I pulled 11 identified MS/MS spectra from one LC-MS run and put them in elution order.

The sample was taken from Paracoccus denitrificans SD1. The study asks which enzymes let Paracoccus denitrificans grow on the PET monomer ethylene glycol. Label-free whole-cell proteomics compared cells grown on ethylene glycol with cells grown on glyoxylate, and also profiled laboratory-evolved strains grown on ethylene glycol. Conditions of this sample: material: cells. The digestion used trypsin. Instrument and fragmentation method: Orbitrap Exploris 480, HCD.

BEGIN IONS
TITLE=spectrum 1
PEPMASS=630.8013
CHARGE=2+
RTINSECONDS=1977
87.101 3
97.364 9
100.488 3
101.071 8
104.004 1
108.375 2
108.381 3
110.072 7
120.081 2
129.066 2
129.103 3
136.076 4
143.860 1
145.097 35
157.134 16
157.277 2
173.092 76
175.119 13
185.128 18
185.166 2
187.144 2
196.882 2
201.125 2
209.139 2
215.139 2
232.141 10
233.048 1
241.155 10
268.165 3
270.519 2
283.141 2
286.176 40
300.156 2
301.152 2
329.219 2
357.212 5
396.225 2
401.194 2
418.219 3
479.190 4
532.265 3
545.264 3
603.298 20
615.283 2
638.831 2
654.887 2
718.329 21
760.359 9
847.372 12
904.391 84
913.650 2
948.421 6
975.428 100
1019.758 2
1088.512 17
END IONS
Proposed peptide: TAIAGEDANWGR
Certainty: 0.99
Elemental formula: C53H81N17O19
Monoisotopic mass: 1259.5895 Da
Share of listed intensity explained: 83%
Cleavages seen: 10 of 11
Peaks accounted for: y9 (975.428) | y8 (904.391) | b2 (173.092) | b3 (286.176) | a2 (145.097) | y6 (718.329) | y5 (603.298) | internal AI (185.128) | y10 (1088.512) | internal AI-28 (157.134) | y1 (175.119) | y7 (847.372) | y2 (232.141) | internal AG-28 (101.071) | b4 (357.212) | y4 (532.265) | y3 (418.219) | b3-18 (268.165) | internal AG (129.066) | a4 (329.219) | y3-17 (401.194) | b5-18 (396.225)

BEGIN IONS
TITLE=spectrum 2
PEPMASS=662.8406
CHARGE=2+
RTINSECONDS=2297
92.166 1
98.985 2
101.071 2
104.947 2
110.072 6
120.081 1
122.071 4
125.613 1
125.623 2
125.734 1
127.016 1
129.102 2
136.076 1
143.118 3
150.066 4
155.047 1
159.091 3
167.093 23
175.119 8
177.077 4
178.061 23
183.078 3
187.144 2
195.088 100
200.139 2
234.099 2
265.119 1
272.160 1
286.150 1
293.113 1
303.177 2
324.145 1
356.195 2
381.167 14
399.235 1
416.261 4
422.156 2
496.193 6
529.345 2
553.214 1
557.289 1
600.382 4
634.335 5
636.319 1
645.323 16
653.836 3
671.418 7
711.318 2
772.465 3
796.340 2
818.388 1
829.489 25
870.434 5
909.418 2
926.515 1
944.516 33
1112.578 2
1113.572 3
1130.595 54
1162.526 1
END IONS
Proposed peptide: GHWDGTAAIIQR
Certainty: 0.99
Elemental formula: C58H89N19O17
Monoisotopic mass: 1323.6684 Da
Share of listed intensity explained: 77%
Cleavages seen: 11 of 11
Peaks accounted for: b2 (195.088) | y10 (1130.595) | y9 (944.516) | y8 (829.489) | a2 (167.093) | b3 (381.167) | y1 (175.119) | y6 (671.418) | b4 (496.193) | immonium H (110.072) | y11(2+) (634.335) | y3 (416.261) | y5 (600.382) | b2-18 (177.077) | y7 (772.465) | p-18(2+) (653.836) | y10-17 (1113.572) | immonium W (159.091) | y2 (303.177) | y4 (529.345) | immonium Q (101.071) | y10-18 (1112.578) | b8 (796.340) | b9 (909.418) | internal HW (324.145) | y10-17(2+) (557.289) | y2-17 (286.150) | y3-17 (399.235) | b5 (553.214)

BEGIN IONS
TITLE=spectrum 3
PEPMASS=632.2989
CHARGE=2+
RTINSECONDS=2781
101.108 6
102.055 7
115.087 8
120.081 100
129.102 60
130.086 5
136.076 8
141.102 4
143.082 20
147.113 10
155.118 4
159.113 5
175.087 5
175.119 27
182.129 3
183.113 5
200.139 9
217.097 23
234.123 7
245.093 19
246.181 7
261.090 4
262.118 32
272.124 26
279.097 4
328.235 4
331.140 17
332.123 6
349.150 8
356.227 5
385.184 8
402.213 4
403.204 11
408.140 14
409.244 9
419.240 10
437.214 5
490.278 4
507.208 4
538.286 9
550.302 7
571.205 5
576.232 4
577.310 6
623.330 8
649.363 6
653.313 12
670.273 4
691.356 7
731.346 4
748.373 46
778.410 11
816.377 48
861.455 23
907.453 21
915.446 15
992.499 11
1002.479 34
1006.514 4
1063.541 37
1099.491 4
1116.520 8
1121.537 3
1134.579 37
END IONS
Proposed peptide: FNSVYDEYVK
Certainty: 0.99
Elemental formula: C59H82N12O19
Monoisotopic mass: 1262.5819 Da
Share of listed intensity explained: 50%
Cleavages seen: 9 of 9
Peaks accounted for: immonium F (120.081) | y1-18 (129.102) | y6 (816.377) | y8 (1002.479) | b2 (262.118) | b2-17 (245.093) | b3-18 (331.140) | y7 (915.446) | internal YDE (408.140) | y5 (653.313) | y1 (147.113) | y4 (538.286) | y3 (409.244) | b3 (349.150) | y9 (1116.520) | immonium Y (136.076) | y2 (246.181) | a2 (234.123) | immonium E (102.055) | b3-17 (332.123) | immonium K (101.108) | y1-17 (130.086) | internal YDEY (571.205) | internal VYDE (507.208)
Probable second peptide in the scan: KAGVEEVIFDR/2 at m/z 631.84, with y1 (175.119) | b2 (200.139) | b4 (356.227) | y3 (437.214) | y4 (550.302) | y5 (649.363) | y6 (778.410) | y7 (907.453) | y8 (1006.514) | y9 (1063.541) | y10 (1134.579)

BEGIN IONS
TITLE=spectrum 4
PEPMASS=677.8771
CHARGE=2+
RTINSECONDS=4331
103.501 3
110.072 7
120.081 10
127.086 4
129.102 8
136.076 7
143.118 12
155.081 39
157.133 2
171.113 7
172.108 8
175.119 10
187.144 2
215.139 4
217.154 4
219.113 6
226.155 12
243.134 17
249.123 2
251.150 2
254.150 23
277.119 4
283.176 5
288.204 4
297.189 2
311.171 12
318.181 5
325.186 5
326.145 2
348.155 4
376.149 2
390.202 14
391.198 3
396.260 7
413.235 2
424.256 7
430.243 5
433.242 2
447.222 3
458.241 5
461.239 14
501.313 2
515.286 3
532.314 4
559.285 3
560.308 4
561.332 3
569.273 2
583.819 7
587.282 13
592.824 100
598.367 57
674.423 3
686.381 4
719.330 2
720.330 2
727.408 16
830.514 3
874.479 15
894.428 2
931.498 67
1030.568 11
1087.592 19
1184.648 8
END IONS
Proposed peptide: GLPGVGFEPGGVLR
Certainty: 0.99
Elemental formula: C62H99N17O17
Monoisotopic mass: 1353.7405 Da
Share of listed intensity explained: 72%
Cleavages seen: 10 of 13
Peaks accounted for: y12(2+) (592.824) | y9 (931.498) | y6 (598.367) | internal PG (155.081) | internal PGV (254.150) | y11 (1087.592) | y7 (727.408) | y8 (874.479) | internal PGVGFE (587.282) | a2 (143.118) | internal PGVG (311.171) | y10 (1030.568) | immonium F (120.081) | y1 (175.119) | y12 (1184.648) | y12-18(2+) (583.819) | a5 (396.260) | b2 (171.113) | b5 (424.256) | internal PGVGF (458.241) | b4 (325.186) | internal PG-28 (127.086) | y2 (288.204) | internal FE (277.119) | y5 (501.313) | internal FE-28 (249.123)

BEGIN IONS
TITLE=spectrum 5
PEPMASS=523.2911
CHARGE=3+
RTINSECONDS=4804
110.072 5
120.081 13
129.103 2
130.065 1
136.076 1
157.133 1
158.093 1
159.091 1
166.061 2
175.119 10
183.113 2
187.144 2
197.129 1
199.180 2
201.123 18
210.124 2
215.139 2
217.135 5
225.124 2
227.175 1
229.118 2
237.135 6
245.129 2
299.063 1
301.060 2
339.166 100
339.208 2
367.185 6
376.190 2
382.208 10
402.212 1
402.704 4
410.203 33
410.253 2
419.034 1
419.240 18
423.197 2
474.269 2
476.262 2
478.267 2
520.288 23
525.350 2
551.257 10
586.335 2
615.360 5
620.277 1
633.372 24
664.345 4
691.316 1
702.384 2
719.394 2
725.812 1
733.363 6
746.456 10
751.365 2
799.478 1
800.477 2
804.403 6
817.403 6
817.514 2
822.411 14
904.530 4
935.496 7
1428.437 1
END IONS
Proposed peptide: VHGEQLSALLTPFR
Certainty: 0.99
Elemental formula: C71H114N20O20
Monoisotopic mass: 1566.8518 Da
Share of listed intensity explained: 53%
Cleavages seen: 10 of 13
Peaks accounted for: y5 (633.372) | y4 (520.288) | y3 (419.240) | internal LS (201.123) | b8 (822.411) | immonium F (120.081) | y6 (746.456) | y1 (175.119) | b5 (551.257) | b9 (935.496) | b7-18(2+) (367.185) | b7-18 (733.363) | b8-18 (804.403) | b2 (237.135) | y5-18 (615.360) | internal PF-28 (217.135) | immonium H (110.072) | b6 (664.345) | y8 (904.530) | b8-18(2+) (402.704) | y3(2+) (210.124) | internal LT (215.139) | internal LL-28 (199.180) | internal LS-18 (183.113) | internal PF (245.129) | internal LT-28 (187.144) | b7(2+) (376.190) | b4 (423.197) | y3-17 (402.212) | y7-18 (799.478) | internal LT-18 (197.129) | y1-17 (158.093) | internal LL (227.175)

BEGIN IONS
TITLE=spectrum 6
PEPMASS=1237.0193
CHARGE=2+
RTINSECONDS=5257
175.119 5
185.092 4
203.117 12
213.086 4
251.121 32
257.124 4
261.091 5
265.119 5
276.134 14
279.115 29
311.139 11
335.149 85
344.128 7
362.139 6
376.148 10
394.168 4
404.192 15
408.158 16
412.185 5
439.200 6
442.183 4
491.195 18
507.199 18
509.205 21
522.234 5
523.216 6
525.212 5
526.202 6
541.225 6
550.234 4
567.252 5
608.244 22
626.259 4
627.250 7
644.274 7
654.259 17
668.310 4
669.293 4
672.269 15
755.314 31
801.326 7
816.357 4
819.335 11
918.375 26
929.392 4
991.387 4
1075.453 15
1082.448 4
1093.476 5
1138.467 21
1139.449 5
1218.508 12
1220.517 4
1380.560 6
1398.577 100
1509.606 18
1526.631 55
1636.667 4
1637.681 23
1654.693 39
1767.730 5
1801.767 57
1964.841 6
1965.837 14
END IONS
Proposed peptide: FMETYFQQYPGYYFTGDGCR
Certainty: 0.90
Peaks accounted for: y12 (1398.577) | y3 (335.149) | y15 (1801.767) | y13 (1526.631) | y14 (1654.693) | a2 (251.121) | y7 (755.314) | b2 (279.115) | y8 (918.375) | y14-17 (1637.681) | y6 (608.244) | b4 (509.205) | y10 (1138.467) | y13-17 (1509.606) | b4-18 (491.195) | y5 (507.199) | b5-18 (654.259) | b3 (408.158) | internal FQQ (404.192) | b5 (672.269) | b8 (1075.453) | y16 13C (1965.837) | internal FQ (276.134) | b6 (819.335) | internal YF (311.139) | a5 (644.274) | b6-18 (801.326) | internal MET-18 (344.128) | y16 (1964.841) | internal ETYF (541.225) | internal YFQ (439.200) | y12-18 (1380.560) | internal MET (362.139) | internal YFQQ (567.252) | internal TYF (412.185) | internal TY (265.119) | y1 (175.119) | internal ME (261.091) | b7-18 (929.392) | internal QQ (257.124) | b9-18 (1220.517) | y14-18 (1636.667)

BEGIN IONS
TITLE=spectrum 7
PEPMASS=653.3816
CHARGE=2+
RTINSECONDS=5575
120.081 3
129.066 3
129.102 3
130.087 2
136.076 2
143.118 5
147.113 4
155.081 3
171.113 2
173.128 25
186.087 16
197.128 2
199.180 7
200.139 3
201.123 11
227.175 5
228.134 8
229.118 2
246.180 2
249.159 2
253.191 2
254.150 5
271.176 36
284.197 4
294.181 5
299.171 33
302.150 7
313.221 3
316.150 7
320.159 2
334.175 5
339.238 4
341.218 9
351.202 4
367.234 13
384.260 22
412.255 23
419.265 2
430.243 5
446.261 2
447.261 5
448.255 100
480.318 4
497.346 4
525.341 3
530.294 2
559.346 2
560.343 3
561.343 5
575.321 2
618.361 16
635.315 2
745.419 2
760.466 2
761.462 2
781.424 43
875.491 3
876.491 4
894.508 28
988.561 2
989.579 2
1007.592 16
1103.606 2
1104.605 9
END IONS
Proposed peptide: AGGLLIYGIPGFK
Certainty: 0.99
Elemental formula: C64H100N14O15
Monoisotopic mass: 1304.7493 Da
Share of listed intensity explained: 77%
Cleavages seen: 11 of 12
Peaks accounted for: y4 (448.255) | y7 (781.424) | a4 (271.176) | b4 (299.171) | y8 (894.508) | b5 (412.255) | a5 (384.260) | y9 (1007.592) | y6 (618.361) | b3 (186.087) | internal GGLL (341.218) | internal GGL (228.134) | internal LL-28 (199.180) | internal PGF (302.150) | y4-18 (430.243) | y5 (561.343) | internal LIYG (447.261) | internal GL-28 (143.118) | internal LL (227.175) | y3-17 (334.175) | y2 (294.181) | a6 (497.346) | y3 (351.202) | y1 (147.113) | internal GLL (284.197) | internal PG (155.081) | immonium F (120.081) | b6 (525.341) | b2 (129.066) | y1-18 (129.102) | immonium Y (136.076) | y1-17 (130.087) | b8 (745.419) | internal GL (171.113)

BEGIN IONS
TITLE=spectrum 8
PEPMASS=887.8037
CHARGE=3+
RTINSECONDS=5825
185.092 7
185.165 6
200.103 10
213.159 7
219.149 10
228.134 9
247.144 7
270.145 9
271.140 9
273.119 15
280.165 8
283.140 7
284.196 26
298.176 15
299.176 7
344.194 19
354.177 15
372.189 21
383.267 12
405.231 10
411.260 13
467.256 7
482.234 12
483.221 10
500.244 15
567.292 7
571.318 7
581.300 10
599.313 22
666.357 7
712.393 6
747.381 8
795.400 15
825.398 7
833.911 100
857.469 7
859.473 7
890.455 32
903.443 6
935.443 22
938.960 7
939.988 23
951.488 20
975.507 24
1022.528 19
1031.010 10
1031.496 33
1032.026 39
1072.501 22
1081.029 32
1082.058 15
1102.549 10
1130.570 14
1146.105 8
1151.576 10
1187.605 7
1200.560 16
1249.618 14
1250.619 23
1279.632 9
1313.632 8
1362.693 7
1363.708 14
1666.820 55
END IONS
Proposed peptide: TGGGVQVLAVIPANAIQHGMGVADVMR
Certainty: 0.99
Elemental formula: C114H193N35O34S2
Monoisotopic mass: 2660.3891 Da
Share of listed intensity explained: 56%
Cleavages seen: 14 of 26
Peaks accounted for: y16(2+) (833.911) | y16 (1666.820) | y17(2+) (890.455) | internal VLA (284.196) | y19(2+) (975.507) | y18(2+) (939.988) | b7 (599.313) | y10 (1072.501) | y9 (935.443) | b5 (372.189) | a5 (344.194) | y11 (1200.560) | b6 (500.244) | b5-18 (354.177) | b4 (273.119) | b6-18 (482.234) | internal VLAV (383.267) | b6-17 (483.221) | b7-18 (581.300) | y3 (405.231) | internal VQ (228.134) | internal GGGV (271.140) | y12 (1313.632) | y7 (747.381) | y16-17(2+) (825.398) | a7 (571.318) | internal VL (213.159) | internal PAN (283.140) | internal VL-28 (185.165) | b8 (712.393)

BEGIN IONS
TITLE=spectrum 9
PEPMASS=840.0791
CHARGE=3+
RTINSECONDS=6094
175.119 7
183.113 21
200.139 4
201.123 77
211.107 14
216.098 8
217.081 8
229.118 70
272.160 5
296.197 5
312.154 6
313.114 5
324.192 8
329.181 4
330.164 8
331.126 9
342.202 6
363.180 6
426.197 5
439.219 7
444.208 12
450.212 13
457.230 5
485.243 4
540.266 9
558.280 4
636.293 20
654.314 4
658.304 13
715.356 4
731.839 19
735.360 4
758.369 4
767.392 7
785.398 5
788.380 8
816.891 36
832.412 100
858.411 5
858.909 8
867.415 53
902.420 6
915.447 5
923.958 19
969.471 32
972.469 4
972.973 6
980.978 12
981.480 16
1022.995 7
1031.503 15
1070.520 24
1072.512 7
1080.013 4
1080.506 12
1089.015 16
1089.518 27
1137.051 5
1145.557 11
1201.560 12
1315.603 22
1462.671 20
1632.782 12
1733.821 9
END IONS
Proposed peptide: EVIDTNLTGLFNMTHPVWSGMR
Certainty: 0.99
Elemental formula: C111H172N30O33S2
Monoisotopic mass: 2517.2145 Da
Share of listed intensity explained: 94%
Cleavages seen: 19 of 21
Peaks accounted for: y7 (832.412) | a2 (201.123) | b2 (229.118) | y15(2+) (867.415) | y14(2+) (816.891) | y8 (969.471) | y19(2+) 13C (1089.518) | y9 (1070.520) | y11 (1315.603) | y5 (636.293) | y12 (1462.671) | y12(2+) (731.839) | y16(2+) (923.958) | y17(2+) 13C (981.480) | y19(2+) (1089.015) | y18(2+) (1031.503) | b2-18 (211.107) | y4 (450.212) | y11(2+) (658.304) | y19-17(2+) (1080.506) | y17(2+) (980.978) | internal IDTN (444.208) | y10 (1201.560) | y14 (1632.782) | y20(2+) (1145.557) | b5-18 (540.266) | internal DTN (331.126) | y15 (1733.821) | internal DT (217.081) | y15-17(2+) (858.909) | b3-18 (324.192) | y13(2+) (788.380) | internal IDT (330.164) | internal TN (216.098) | y18-17(2+) (1022.995) | b4-18 (439.219) | b7-18 (767.392) | y1 (175.119) | b3 (342.202) | y17-17(2+) 13C (972.973) | internal IDT-18 (312.154) | y3 (363.180) | y15-18(2+) (858.411) | internal DTN-18 (313.114) | b4 (457.230) | b7 (785.398) | y20-17(2+) (1137.051) | y16-17(2+) (915.447) | internal LTG (272.160) | y19-18(2+) (1080.013) | internal TNL (329.181) | y8(2+) (485.243) | y6 (735.360) | y17-17(2+) (972.469) | b6-18 (654.314) | b5 (558.280)

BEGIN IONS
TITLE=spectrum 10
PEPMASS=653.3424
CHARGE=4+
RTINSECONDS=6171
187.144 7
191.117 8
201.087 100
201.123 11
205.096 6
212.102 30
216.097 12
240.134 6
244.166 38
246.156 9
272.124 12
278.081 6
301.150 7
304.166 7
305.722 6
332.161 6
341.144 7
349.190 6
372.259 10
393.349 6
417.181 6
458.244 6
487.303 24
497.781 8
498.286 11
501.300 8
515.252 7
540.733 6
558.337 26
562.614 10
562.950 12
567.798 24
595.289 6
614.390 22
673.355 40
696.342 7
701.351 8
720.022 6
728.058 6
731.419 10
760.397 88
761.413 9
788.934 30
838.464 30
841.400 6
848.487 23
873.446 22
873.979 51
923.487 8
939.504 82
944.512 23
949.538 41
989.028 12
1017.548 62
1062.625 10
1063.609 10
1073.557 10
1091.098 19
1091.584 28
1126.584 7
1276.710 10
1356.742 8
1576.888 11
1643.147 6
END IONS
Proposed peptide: AEASAFGVMAVDGKDVITSFLEKPK
Certainty: 0.99
Elemental formula: C117H188N28O37S
Monoisotopic mass: 2609.3411 Da
Share of listed intensity explained: 53%
Cleavages seen: 19 of 24
Peaks accounted for: b2 (201.087) | y17(2+) (939.504) | y19(2+) (1017.548) | y16(2+) (873.979) | y8 (949.538) | y2 (244.166) | y14(2+) (788.934) | y15(2+) (838.464) | y7 (848.487) | y5 (614.390) | y20(2+) (1091.098) | y18(2+) (989.028) | b3 (272.124) | y3 (372.259) | y13(2+) (731.419) | y11 (1276.710) | y9 (1062.625) | y4 (501.300) | y21(2+) (1126.584) | internal FGV (304.166) | b4-18 (341.144) | internal DGK (301.150) | internal FG (205.096) | internal MAVD (417.181)

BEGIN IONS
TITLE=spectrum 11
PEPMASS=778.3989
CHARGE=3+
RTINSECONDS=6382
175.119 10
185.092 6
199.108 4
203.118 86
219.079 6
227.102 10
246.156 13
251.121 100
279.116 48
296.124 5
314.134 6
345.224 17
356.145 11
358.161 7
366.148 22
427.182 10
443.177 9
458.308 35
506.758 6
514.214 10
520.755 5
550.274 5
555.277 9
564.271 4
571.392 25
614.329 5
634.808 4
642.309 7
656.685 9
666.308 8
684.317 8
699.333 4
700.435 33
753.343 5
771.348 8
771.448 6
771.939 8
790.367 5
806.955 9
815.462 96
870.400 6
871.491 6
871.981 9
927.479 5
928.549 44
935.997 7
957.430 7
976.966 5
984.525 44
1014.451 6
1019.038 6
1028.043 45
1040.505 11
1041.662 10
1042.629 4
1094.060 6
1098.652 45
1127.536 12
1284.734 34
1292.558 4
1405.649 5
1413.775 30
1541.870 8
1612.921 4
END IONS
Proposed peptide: FMSPEEAKEWGLIDEILVAR
Certainty: 0.99
Elemental formula: C106H165N25O32S
Monoisotopic mass: 2332.1773 Da
Share of listed intensity explained: 75%
Cleavages seen: 17 of 19
Peaks accounted for: a2 (251.121) | y7 (815.462) | b2 (279.116) | y10 (1098.652) | y18(2+) (1028.043) | y17(2+) (984.525) | y8 (928.549) | y4 (458.308) | y11 (1284.734) | y6 (700.435) | y12 (1413.775) | y5 (571.392) | b3 (366.148) | y3 (345.224) | y2 (246.156) | internal PEE (356.145) | y1 (175.119) | internal PE (227.102) | internal PEEA (427.182) | y14(2+) (806.955) | internal SPEE (443.177) | y17(3+) (656.685) | internal PEEAK (555.277) | internal PEEAKE (684.317) | y13 (1541.870) | internal IDE (358.161) | y16(2+) (935.997) | internal MS (219.079) | y18-18(2+) (1019.038) | internal SPE (314.134) | internal SP (185.092) | internal SPE-18 (296.124) | b12 (1405.649) | y16-17(2+) (927.479) | b11 (1292.558) | internal PE-28 (199.108)